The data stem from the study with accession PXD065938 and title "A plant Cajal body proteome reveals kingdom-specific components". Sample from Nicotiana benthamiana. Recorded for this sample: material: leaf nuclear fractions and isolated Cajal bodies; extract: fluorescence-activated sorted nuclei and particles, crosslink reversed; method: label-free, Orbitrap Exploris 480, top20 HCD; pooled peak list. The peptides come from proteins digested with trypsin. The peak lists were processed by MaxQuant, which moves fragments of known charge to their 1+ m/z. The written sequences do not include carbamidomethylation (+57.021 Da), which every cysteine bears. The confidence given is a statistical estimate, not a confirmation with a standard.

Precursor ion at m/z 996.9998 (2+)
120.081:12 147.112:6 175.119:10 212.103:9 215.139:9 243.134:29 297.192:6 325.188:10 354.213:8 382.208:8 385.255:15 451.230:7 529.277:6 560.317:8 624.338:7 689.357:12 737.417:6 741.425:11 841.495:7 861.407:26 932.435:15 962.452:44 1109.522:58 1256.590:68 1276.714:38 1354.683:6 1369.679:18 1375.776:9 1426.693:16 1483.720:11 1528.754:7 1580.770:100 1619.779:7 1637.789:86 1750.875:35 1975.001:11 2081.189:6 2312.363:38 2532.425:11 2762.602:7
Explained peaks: y1+ +R 175.119 | y5+ 560.317 | y6+ +E 689.357 | y8+ +GD 861.407 | y9+ +T 962.452 | y10+ +F 1109.522 | y11+ +F 1256.590 | y12+ +L 1369.679 | y13+ +G 1426.693 | y14+ +G 1483.720 | y15+ +P 1580.770 | y16+ +G 1637.789 | y17+ +I 1750.875 | b2+ +IE 243.134 | b7+ 624.338 | b8+ +L 737.417 | y16-H2O+ 1619.779 | a2+ 215.139 | internal GPG 212.103 | internal IGPG 325.188 | Imm-F 120.081
Best hit: IEIGPGGLFFTGDESGQLR, 0.90
PTMs: none; Elemental formula: C89H137N23O29; Intensity explained: 72%; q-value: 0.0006; Neutral mass: 1991.985 Da; Residues the ladder does not order: I1-E2, G12-D13, S15-L18